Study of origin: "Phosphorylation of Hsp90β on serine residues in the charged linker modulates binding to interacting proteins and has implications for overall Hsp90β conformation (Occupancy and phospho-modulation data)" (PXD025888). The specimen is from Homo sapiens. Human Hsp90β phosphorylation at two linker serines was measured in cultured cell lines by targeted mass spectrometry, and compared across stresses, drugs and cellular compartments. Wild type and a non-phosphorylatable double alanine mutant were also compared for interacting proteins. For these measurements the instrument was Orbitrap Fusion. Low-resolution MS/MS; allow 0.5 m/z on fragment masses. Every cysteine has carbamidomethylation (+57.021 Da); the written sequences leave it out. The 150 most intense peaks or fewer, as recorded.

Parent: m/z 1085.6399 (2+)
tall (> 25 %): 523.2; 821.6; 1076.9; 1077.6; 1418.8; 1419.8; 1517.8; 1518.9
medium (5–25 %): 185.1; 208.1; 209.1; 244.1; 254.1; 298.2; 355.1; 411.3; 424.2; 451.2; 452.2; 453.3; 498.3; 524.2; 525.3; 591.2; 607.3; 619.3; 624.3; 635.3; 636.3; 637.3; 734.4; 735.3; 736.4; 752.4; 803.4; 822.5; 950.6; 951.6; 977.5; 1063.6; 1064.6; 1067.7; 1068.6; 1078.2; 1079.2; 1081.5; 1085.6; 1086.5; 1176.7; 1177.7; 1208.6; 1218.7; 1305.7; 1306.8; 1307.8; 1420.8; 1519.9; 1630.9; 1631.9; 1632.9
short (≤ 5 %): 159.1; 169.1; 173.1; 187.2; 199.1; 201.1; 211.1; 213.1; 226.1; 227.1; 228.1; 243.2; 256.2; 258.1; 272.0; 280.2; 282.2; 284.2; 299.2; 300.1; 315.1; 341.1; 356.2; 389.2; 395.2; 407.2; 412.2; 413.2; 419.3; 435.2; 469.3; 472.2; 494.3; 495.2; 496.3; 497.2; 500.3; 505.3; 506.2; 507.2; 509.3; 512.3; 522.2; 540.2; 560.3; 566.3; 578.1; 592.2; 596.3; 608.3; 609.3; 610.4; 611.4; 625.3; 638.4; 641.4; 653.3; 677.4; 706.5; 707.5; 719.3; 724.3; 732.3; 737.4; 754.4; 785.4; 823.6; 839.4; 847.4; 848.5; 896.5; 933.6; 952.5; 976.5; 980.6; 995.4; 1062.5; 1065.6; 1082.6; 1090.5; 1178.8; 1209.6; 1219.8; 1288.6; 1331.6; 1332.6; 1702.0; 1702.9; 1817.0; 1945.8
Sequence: QPENALVLELLEPLLSIIR[Label:13C(6)15N(4)]
Assignment confidence: very strong, 99%
Modifications: a heavy SILAC label on R19; Molecular formula: C93[13C]6H170N20[15N]4O29; Calculated monoisotopic mass: 2169.2648 Da; Precursor error: +0.2 ppm; Matched intensity: 63%; Protein: Myb-binding protein 1A (MYBBP1A, Q9BQG0); Residues: 839-857; Taxon: Homo sapiens; Precursor neutral mass: 2169.265 Da
Assignments: 185.1 y1, 208.1 b2-H2O, 226.1 b2, 280.2 y2-H2O, 298.2 y2, 355.1 b3, 411.3 y3, 452.2 b4-NH3, 469.3 b4, 498.3 y4, 512.3 a5, 522.2 b5-H2O, 523.2 b5-NH3, 524.2 b5-NH3 iso1, 540.2 b5, 611.4 y5, 635.3 b6-H2O, 636.3 b6-NH3, 637.3 b6-NH3 iso1, 707.5 y6-NH3, 734.4 b7-H2O, 735.3 b7-NH3, 736.4 b7-NH3 iso1, 752.4 b7, 821.6 y7, 822.5 y7 iso1, 847.4 b8-H2O, 933.6 y8-NH3, 950.6 y8, 951.6 y8 iso1, 976.5 b9-H2O, 977.5 b9-NH3, 1063.6 y9, 1064.6 y9 iso1, 1076.9 precursor-H2O++, 1077.6 precursor-NH3++, 1090.5 b10-NH3, 1176.7 y10, 1177.7 y10 iso1, 1305.7 y11, 1306.8 y11 iso1, 1331.6 b12-H2O, 1332.6 b12-NH3, 1418.8 y12, 1419.8 y12 iso1, 1517.8 y13, 1518.9 y13 iso1, 1630.9 y14, 1702.0 y15, 1702.9 y15 iso1